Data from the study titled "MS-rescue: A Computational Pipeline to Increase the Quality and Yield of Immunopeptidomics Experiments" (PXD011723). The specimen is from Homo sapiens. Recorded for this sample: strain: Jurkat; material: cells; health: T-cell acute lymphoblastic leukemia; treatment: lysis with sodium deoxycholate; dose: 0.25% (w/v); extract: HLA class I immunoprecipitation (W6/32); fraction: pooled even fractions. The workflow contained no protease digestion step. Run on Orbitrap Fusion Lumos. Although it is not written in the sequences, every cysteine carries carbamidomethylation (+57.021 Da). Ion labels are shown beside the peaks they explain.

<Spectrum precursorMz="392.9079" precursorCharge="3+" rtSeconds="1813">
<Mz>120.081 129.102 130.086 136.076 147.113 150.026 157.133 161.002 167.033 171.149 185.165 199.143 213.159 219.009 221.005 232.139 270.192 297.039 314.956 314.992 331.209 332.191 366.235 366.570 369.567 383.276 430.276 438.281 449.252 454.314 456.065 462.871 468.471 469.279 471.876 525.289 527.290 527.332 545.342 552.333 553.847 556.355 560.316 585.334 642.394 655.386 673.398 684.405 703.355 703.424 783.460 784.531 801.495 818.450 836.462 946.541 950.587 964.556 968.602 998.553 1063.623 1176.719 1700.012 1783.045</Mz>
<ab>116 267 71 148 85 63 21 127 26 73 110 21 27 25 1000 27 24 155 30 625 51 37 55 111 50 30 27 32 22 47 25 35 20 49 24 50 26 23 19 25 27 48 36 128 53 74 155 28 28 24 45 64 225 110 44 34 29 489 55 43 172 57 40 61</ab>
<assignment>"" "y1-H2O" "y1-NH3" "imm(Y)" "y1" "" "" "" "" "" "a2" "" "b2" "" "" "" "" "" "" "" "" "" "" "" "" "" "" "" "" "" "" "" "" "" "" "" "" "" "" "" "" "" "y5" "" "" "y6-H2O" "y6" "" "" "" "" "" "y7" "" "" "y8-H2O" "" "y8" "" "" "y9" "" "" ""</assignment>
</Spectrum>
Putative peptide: IVYKIRAADK 0.99
Formula: C54H93N15O14
Backbone bonds with an ion: 6 of 9
Protein match: ATP synthase F(0) complex subunit j, mitochondrial (ATP5MJ, P56378)
Residues: 34-43
Precursor neutral mass: 1175.702 Da